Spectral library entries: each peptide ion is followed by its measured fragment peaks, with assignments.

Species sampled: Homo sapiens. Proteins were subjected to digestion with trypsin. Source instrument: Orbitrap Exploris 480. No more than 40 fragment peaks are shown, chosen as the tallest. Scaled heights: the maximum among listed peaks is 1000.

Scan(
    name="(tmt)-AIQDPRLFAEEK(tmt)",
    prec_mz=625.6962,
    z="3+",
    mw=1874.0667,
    peak_mz=np.array([120.081, 136.075, 173.149, 185.102, 186.153, 230.170, 237.134, 253.241, 254.161, 273.212, 301.207, 317.175, 350.219, 376.275, 386.296, 393.233, 414.291, 458.288, 492.301, 505.318, 542.349, 585.394, 634.359, 657.376, 705.398, 714.392, 720.411, 815.442, 843.434, 852.464, 861.442, 965.551, 989.536, 1046.560, 1063.583, 1095.580, 1104.622, 1218.702, 1250.702, 1719.932]),
    intensity=np.array([38, 29, 39, 16, 31, 191, 58, 1000, 35, 47, 92, 13, 23, 40, 18, 20, 55, 22, 29, 27, 48, 28, 25, 226, 45, 21, 22, 13, 20, 41, 64, 40, 15, 60, 221, 27, 24, 266, 15, 14]),
    label=["imm(F)", "", "", "", "", "whole tag", "", "", "", "a1", "b1", "", "", "y1", "a2", "", "b2", "", "", "y2", "b3", "", "y3", "b4", "y4", "int. PRLFAE", "", "", "", "y5", "", "y6", "", "", "", "", "y7-NH3", "y8", "", ""]
)
How sure: near certain, 99%

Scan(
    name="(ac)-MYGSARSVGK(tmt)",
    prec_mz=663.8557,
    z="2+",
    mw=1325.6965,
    peak_mz=np.array([136.076, 155.126, 173.150, 186.153, 221.092, 230.170, 253.242, 278.181, 290.113, 301.207, 308.124, 311.238, 337.121, 376.276, 394.143, 414.291, 433.297, 463.164, 518.236, 532.365, 569.314, 619.397, 622.303, 708.313, 758.472, 767.351, 969.446, 973.562, 1097.541, 1153.568, 1154.563, 1171.587, 1326.702]),
    intensity=np.array([127, 11, 23, 25, 15, 119, 1000, 14, 16, 10, 14, 16, 21, 14, 26, 11, 47, 13, 14, 22, 41, 48, 19, 19, 16, 12, 85, 15, 13, 11, 70, 230, 75]),
    label=["imm(Y)", "", "", "", "", "whole tag", "", "", "", "", "", "", "b2", "y1", "b3", "", "y2", "b4-H2O", "", "y3", "", "y4", "", "b6", "y5-NH3", "", "", "y8-NH3", "", "", "", "", "parent"]
)
How sure: near certain, 99%

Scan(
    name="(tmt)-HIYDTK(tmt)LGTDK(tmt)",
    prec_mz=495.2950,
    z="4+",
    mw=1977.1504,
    peak_mz=np.array([136.075, 173.149, 186.153, 230.170, 253.241, 311.238, 313.243, 330.270, 339.234, 367.228, 376.275, 386.258, 395.249, 452.317, 459.312, 480.312, 491.302, 546.344, 574.339, 592.349, 615.381, 631.360, 649.371, 737.405, 758.402, 762.455, 791.495, 841.439, 876.476, 964.600, 989.580, 1065.640, 1119.712, 1180.667, 1188.711, 1216.708, 1220.761, 1335.785, 1667.067, 1822.176]),
    intensity=np.array([258, 72, 30, 497, 1000, 16, 36, 20, 137, 449, 136, 17, 22, 27, 27, 154, 68, 18, 39, 44, 29, 20, 108, 15, 104, 35, 38, 16, 17, 21, 19, 23, 30, 24, 38, 44, 33, 42, 16, 23]),
    label=["imm(Y)", "", "", "whole tag", "", "", "", "", "a1", "b1", "y1", "", "", "a2", "int. TK(tmt)", "b2", "y2", "", "y3-H2O", "y3", "a3", "y4-H2O", "y4", "int. YDTK(tmt)", "b4", "y5", "", "b5-H2O", "", "", "parent(2+)", "", "y6", "", "a6", "b6", "y7", "y8", "", ""]
)
How sure: near certain, 99%